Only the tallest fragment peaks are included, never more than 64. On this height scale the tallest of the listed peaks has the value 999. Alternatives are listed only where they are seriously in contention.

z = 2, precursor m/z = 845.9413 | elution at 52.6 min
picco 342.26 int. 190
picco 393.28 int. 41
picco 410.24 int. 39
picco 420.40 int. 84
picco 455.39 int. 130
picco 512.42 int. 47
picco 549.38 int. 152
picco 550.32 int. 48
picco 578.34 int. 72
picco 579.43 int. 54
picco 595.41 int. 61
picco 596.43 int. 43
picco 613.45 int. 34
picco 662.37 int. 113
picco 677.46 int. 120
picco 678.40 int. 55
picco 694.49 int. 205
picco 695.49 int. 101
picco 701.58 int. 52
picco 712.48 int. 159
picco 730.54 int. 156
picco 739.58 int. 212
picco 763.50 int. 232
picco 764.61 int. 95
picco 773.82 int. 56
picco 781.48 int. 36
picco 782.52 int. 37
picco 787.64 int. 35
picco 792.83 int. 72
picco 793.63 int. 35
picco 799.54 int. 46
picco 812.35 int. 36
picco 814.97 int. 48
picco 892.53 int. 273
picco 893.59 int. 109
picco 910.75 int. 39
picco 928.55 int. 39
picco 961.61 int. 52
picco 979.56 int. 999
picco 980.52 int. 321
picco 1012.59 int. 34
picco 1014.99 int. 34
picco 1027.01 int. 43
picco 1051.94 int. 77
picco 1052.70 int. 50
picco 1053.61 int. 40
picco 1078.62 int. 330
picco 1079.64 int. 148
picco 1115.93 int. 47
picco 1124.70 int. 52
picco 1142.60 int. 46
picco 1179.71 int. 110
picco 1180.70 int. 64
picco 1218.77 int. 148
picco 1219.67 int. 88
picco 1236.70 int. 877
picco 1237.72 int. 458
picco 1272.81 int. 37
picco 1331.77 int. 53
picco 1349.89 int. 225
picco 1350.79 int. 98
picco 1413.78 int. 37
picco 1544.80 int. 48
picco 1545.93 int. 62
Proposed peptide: VNQIGTVSETLEC(cam)IK (0.99)
Modifications: carbamidomethylation on C13
Chemical formula: C71H123N19O26S
Monoisotopic mass: 1689.8607 Da
Bond coverage: 12 of 14
Observed mass: 1689.868 Da
Order taken from the database: V1-N2, C13-I14
Assignments: b3 = 342.26 | y3 = 420.40 | b4 = 455.39 | b5 = 512.42 | y4 = 549.38 | y4 M+1 = 550.32 | b6-18 = 595.41 | b6 = 613.45 | y5 = 662.37 | b7-18 = 694.49 | b7 = 712.48 | y13-18(2+) = 730.54 | y13(2+) = 739.58 | y6 = 763.50 | y6 M+1 = 764.61 | b8-18 = 781.48 | b8-17 = 782.52 | b8 = 799.54 | y7 = 892.53 | y7 M+1 = 893.59 | b9 = 928.55 | y8-18 = 961.61 | y8 = 979.56 | y8 M+1 = 980.52 | b10-17 = 1012.59 | y9 = 1078.62 | y9 M+1 = 1079.64 | b11-18 = 1124.70 | b11 = 1142.60 | y10 = 1179.71 | y10 M+1 = 1180.70 | y11-18 = 1218.77 | y11 = 1236.70 | y11 M+1 = 1237.72 | y12-18 = 1331.77 | y12 = 1349.89 | y12 M+1 = 1350.79 | b13-18 = 1413.78 | b14 = 1544.80

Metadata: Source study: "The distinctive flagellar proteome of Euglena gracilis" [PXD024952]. Taxonomy: Euglena gracilis. Conditions of this sample: strain: Z1; medium: Hutner's medium; material: flagellar fraction. The sample was digested using trypsin. Measured on LTQ Orbitrap Velos (CID). Fragments were measured at unit resolution, so match them within 0.5 m/z.